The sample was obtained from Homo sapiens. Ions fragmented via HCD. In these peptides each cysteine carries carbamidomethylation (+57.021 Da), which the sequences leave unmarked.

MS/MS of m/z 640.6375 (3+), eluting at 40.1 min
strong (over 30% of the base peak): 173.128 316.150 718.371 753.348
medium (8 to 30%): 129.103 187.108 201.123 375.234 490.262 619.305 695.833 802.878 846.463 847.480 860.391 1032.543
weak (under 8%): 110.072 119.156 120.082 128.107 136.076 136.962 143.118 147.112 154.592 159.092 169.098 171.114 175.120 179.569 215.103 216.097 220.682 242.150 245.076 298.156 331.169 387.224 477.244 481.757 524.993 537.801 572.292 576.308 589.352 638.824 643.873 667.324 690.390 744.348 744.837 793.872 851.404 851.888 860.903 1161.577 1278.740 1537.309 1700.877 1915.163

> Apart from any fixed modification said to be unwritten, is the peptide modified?
Yes, specifically deamidation on N5.

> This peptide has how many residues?
The peptide is 17 residues long.

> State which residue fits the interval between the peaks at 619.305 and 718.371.
The spacing of 99.066 matches valine (V), whose residue mass is 99.068.

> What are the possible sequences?
SLDVN(deam)GGDEWKVEDLSR
Est. probability: 99%
Alternatives: none close

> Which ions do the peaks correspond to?
173.13	a(2)
753.35	y(13)^2
316.15	b(3)
718.37	y(6)
201.12	b(2)
375.23	y(3)
695.83	y(12)^2
619.31	y(5)
846.46	y(7)
187.11	DV-28 internal
860.39	y(15)^2
1032.54	y(8)
490.26	y(4)
802.88	y(14)^2
175.12	y(1)
667.32	y(11)^2
572.29	y(9)-18^2
744.35	y(13)-18^2
793.87	y(14)-18^2
851.89	y(15)-17^2
744.84	y(13)-17^2
1161.58	y(9)
159.09	Imm-W
245.08	DE internal
215.10	DV internal

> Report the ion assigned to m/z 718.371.
At m/z 718.371: y(6), corresponding to the last 6 residues (VEDLSR), charge 1+.

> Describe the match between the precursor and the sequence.
The error is -0.1 ppm relative to the theoretical m/z of 640.6376.